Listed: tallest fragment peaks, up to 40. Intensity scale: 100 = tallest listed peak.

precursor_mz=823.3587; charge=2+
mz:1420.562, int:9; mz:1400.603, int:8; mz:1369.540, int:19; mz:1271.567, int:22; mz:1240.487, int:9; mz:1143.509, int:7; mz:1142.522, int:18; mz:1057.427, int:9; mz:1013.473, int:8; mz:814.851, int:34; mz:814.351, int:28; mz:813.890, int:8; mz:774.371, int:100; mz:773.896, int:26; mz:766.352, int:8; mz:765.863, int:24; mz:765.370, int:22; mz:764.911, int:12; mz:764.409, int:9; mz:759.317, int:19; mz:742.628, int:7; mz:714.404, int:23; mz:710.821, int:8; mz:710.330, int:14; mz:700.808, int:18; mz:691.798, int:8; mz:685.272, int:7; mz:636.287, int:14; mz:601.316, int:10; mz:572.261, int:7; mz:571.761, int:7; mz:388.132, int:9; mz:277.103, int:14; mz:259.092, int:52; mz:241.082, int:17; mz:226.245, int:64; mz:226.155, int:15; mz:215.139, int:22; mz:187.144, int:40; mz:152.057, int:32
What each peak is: b(2) (226.155) | y(14)-H3PO4++ (710.330) | y(14)++ (759.317) | parent-H3PO4++ (774.371) | parent-H2O++ (814.351) | parent-NH3++ (814.851) | y(13) (1420.562)
Matches:
* KPALEFS(ph)DKADGNSS (confidence 30%)
* KPALEFSDKADGNS(ph)S (confidence 30%)
* other (confidence 40%)
These differ only in where the modification sits.
Precursor neutral mass: 1644.703 Da

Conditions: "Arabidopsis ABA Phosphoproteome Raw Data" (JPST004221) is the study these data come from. Organism of origin: Arabidopsis thaliana. The digesting enzyme was trypsin. Run on Q Exactive, fragmented with HCD.